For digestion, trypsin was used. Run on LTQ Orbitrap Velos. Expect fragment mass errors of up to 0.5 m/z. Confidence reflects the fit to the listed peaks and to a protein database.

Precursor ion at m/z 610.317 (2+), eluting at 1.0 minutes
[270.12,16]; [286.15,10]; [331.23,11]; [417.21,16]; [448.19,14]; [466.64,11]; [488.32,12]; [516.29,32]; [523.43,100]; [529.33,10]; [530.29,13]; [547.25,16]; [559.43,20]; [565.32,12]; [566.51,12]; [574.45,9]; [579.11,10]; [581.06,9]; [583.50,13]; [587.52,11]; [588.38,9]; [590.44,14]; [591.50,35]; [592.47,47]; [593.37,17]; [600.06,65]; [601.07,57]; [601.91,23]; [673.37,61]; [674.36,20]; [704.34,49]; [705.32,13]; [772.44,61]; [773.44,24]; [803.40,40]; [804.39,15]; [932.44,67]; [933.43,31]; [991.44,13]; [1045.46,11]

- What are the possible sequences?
  SSLC[+57.0215]VNDLALK, 0.99

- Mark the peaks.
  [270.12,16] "b3-H2O"; [286.15,10] "none"; [331.23,11] "y3"; [417.21,16] "none"; [448.19,14] "b4"; [466.64,11] "y8++"; [488.32,12] "none"; [516.29,32] "none"; [523.43,100] "y9++"; [529.33,10] "b5-H2O"; [530.29,13] "none"; [547.25,16] "b5"; [559.43,20] "y5"; [565.32,12] "none"; [566.51,12] "none"; [574.45,9] "none"; [579.11,10] "none"; [581.06,9] "none"; [583.50,13] "none"; [587.52,11] "none"; [588.38,9] "none"; [590.44,14] "none"; [591.50,35] "none"; [592.47,47] "none"; [593.37,17] "none"; [600.06,65] "none"; [601.07,57] "none"; [601.91,23] "none"; [673.37,61] "y6"; [674.36,20] "y6 M+1"; [704.34,49] "none"; [705.32,13] "none"; [772.44,61] "y7"; [773.44,24] "y7 M+1"; [803.40,40] "none"; [804.39,15] "none"; [932.44,67] "y8"; [933.43,31] "y8 M+1"; [991.44,13] "none"; [1045.46,11] "y9 or a10"

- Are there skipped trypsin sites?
  No.

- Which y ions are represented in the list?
  y3, y5, y6, y7, y8 and y9.